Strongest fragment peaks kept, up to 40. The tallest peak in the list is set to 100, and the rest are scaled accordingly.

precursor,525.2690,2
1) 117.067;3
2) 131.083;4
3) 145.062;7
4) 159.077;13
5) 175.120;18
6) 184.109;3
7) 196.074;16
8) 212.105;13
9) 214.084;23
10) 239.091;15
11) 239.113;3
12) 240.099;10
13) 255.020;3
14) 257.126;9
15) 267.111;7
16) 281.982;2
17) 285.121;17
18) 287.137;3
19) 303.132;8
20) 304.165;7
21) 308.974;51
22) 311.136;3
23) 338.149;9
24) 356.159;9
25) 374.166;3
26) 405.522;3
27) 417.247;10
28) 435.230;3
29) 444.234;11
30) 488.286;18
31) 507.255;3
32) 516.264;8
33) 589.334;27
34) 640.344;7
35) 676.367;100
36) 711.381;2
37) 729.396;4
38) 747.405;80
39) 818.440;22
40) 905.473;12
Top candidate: GSSAASTALER [99%]
Modified residues: none
Chemical formula: C41H72N14O18
Matched intensity: 71%
Bond coverage: 9 of 10
Taxon: Homo sapiens
Observed mass: 1048.523 Da
Order not fixed by the main ion series: G1-S2
Peak annotations: 175.12 is y1 +R, 304.17 is y2 +E, 417.25 is y3 +L, 488.29 is y4 +A, 589.33 is y5 +T, 676.37 is y6 +S, 747.41 is y7 +A, 818.44 is y8 +A, 905.47 is y9 +S, 145.06 is b2 +GS, 303.13 is b4 +SA, 374.17 is b5 +A, 287.14 is y2-NH3, 729.40 is y7-H2O, 444.23 is y9-H2O(2+), 214.08 is b3-H2O, 285.12 is b4-H2O, 356.16 is b5-H2O, 117.07 is a2, 516.26 is precursor-H2O(2+), 131.08 is int(SA-CO), 159.08 is int(SA)

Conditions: The biological material was derived from Homo sapiens. Fragmentation mode: HCD.